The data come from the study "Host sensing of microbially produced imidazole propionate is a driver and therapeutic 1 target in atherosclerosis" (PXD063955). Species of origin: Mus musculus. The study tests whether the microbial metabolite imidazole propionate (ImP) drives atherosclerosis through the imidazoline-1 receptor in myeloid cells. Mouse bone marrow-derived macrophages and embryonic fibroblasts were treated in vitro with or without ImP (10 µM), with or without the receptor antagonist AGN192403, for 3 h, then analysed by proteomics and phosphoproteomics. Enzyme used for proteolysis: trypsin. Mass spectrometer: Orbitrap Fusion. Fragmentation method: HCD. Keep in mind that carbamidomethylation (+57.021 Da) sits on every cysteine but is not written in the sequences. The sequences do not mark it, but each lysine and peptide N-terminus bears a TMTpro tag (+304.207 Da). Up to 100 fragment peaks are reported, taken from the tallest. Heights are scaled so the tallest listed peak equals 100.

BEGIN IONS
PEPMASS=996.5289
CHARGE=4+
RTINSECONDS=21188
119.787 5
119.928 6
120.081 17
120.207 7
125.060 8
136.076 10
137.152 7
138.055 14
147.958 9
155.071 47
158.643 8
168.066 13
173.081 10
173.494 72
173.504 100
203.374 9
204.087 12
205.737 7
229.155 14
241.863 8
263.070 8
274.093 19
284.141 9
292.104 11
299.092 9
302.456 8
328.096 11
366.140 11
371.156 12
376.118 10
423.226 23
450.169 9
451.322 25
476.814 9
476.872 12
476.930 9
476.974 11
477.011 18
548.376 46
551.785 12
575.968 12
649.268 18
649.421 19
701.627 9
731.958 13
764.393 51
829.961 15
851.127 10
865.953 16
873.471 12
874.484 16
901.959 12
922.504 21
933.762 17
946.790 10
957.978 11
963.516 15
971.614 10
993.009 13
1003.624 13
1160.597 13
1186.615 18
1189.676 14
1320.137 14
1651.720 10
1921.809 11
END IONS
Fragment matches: y1 451.322 | y2 548.376 | y3 649.421 | y8 1189.676 | b4 764.393 | b8 1186.615
Candidate sequences:
#1 SGWEPPLDVLQEAPWEVEGLASVPSDQLTPK (60%)
#2 other (40%)